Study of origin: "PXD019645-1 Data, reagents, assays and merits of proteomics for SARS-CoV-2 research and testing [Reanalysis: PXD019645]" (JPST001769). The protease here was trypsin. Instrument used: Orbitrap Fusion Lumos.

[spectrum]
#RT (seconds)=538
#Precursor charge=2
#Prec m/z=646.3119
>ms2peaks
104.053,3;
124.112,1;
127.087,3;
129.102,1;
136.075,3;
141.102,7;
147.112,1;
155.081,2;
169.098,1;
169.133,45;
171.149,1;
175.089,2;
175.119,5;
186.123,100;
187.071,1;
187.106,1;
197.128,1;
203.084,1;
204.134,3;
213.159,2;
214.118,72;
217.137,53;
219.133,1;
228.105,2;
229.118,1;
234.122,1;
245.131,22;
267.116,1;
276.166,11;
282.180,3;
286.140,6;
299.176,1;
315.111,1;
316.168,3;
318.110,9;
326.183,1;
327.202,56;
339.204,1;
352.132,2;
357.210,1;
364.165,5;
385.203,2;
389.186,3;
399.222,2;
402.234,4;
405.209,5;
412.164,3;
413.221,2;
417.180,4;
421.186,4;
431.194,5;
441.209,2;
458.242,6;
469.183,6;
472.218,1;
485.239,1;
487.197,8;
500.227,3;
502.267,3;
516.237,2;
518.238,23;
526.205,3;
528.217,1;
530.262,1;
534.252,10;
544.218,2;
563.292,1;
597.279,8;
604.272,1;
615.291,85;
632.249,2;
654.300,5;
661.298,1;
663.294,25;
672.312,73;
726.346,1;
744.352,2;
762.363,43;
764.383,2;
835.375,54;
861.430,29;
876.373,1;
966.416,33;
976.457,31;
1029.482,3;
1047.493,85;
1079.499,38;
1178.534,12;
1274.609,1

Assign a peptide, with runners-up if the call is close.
{"LMADVVEEETR": "confident"}

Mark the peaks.
- imm(M), 104.05
- y1, 175.12
- a2, 217.14
- b2, 245.13
- y2, 276.17
- int(ADV), 286.14
- b3, 316.17
- int(MAD), 318.11
- y3, 405.21
- int(MADV), 417.18
- b4, 431.19
- a5, 502.27
- y4-H2O, 516.24
- b5, 530.26
- y4, 534.25
- y5, 663.29
- y6-H2O, 744.35
- y6, 762.36
- y7, 861.43
- y8, 976.46
- y9-H2O, 1029.48
- y9, 1047.49
- y10, 1178.53

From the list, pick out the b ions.
b2, b3, b4 and b5.